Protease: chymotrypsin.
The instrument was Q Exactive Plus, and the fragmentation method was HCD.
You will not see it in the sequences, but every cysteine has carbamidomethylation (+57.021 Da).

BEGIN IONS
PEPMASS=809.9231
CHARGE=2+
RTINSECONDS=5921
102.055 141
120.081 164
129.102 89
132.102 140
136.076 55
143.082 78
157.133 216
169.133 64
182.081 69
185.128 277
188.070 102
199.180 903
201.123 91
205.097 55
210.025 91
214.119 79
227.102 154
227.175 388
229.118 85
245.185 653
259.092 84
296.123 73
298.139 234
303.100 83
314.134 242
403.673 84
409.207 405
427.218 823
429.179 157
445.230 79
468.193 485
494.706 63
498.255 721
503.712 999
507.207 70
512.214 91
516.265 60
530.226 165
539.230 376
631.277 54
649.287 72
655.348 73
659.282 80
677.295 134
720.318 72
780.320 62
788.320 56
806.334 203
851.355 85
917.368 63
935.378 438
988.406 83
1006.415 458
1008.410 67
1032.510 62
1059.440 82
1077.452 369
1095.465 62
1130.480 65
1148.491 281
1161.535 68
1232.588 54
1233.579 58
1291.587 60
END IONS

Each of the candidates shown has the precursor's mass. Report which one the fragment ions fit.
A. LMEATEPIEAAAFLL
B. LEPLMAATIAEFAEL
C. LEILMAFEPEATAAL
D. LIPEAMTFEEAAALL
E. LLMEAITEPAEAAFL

D.

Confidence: very high, 99%
Explained peaks: 132.10 is y1, 245.19 is y2, 227.18 is b2, 655.35 is b6, 1032.51 is b9, 1232.59 is b11, 199.18 is a2, 214.12 is int AAA, 298.14 is int PEA, 429.18 is int PEAM, 507.21 is int TFEE, 530.23 is int PEAMT, 677.30 is int PEAMTF, 102.06 is immonium E, 120.08 is immonium F